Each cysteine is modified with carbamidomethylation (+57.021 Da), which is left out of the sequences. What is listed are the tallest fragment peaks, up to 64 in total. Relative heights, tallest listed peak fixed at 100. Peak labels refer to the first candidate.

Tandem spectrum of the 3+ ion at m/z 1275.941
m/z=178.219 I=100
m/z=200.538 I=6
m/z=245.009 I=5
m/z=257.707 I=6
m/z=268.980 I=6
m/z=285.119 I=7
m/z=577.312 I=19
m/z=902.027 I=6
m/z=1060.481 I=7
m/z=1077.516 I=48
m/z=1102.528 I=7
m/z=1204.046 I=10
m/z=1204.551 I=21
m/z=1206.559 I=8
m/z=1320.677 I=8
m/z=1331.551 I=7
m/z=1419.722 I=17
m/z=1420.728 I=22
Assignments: 577.31 is y(4); 1077.52 is y(9); 1206.56 is y(10) +E; 1204.05 is y(21)++; 1419.72 is b(12); 1060.48 is y(9)-NH3; 1204.55 is y(21)++ isotope; 1420.73 is b(12) isotope
Matches: {"K[+114.0429]IGYNPDTVAFVPISGWNGDNM[+15.9949]LEPSANMPWFK": 0.60}

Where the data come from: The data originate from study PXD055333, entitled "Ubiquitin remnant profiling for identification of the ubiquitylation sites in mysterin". Organism: Homo sapiens. Recorded for this sample: strain: HEK293T; material: cells; genotype: mysterin RING finger and ATPase mutant (H4014N/K2426A/K2775A) overexpression; extract: K-ε-GG ubiquitin remnant peptide enrichment. Proteolysis: trypsin. For these measurements the instrument was Orbitrap Fusion Lumos and fragmentation was done by HCD.